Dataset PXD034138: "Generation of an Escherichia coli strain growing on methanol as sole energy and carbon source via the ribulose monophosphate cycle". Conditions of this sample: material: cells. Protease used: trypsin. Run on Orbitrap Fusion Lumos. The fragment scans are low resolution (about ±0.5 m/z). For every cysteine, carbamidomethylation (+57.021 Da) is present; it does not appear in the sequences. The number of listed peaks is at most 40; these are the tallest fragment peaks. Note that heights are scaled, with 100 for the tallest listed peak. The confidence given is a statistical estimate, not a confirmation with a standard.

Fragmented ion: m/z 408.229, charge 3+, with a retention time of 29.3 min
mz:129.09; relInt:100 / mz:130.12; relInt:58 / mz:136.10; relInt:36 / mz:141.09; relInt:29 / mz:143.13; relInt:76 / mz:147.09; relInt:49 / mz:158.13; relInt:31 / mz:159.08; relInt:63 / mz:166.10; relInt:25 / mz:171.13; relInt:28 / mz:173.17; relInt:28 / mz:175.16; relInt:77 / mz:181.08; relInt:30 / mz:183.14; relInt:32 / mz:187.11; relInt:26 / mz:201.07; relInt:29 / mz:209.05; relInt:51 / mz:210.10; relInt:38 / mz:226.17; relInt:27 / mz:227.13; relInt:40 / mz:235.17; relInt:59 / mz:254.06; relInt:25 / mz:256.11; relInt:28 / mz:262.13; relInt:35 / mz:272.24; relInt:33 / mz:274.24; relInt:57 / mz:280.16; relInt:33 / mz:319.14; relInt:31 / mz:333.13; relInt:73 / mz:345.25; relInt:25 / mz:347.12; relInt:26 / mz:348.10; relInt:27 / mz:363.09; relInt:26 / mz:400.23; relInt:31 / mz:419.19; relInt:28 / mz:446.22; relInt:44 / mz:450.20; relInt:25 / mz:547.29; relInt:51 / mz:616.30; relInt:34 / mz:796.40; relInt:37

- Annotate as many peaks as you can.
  [(175.16, "y1"), (333.13, "y3"), (446.22, "y4"), (280.16, "y5++"), (226.17, "b2"), (363.09, "b3"), (173.17, "b5+++ or b3-H2O++"), (345.25, "b3-H2O or y6-NH3++")]

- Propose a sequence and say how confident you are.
  KPHPGM(ox)LLSAR
Match confidence: 99%